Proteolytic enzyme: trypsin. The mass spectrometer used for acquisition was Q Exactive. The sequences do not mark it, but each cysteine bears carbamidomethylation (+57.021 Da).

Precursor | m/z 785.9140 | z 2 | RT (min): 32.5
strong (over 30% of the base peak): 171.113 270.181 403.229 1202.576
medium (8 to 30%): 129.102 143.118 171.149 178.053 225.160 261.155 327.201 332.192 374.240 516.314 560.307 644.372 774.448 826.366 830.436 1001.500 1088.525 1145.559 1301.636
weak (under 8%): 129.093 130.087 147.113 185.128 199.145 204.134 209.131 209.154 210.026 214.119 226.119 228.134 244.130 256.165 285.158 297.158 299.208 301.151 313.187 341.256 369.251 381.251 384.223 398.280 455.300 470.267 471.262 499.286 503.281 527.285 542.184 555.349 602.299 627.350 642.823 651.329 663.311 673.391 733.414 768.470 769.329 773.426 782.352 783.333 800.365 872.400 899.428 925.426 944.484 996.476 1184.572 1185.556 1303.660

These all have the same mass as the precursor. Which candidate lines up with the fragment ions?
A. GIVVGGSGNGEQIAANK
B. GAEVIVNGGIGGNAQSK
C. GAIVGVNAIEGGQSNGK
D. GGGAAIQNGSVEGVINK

The answer is A. b and y ions matched: 18 for A, 2 for B, 2 for C and 3 for D.

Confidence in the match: 0.99
Annotated peaks:
y1+ 147.113
y2+ 261.155
y3+ 332.192
y4+ 403.229
y5+ 516.314
y6+ 644.372
y8+ 830.436
y9+ 944.484
y10+ 1001.500
y11+ 1088.525
y12+ 1145.559
y13+ 1202.576
y14+ 1301.636
y14++ 651.329
b2+ 171.113
b3+ 270.181
b4+ 369.251
b8+ 627.350
y1-H2O+ 129.102
y1-NH3+ 130.087
y2-NH3+ 244.130
y5-NH3+ 499.286
y13-H2O+ 1184.572
y13-NH3+ 1185.556
a2+ 143.118
a4+ 341.256
internal VV-CO 171.149
internal IA 185.128
internal VV 199.145
internal VGG 214.119
internal VVG 256.165
internal VGGS 301.151
internal QIA 313.187
internal QIAA 384.223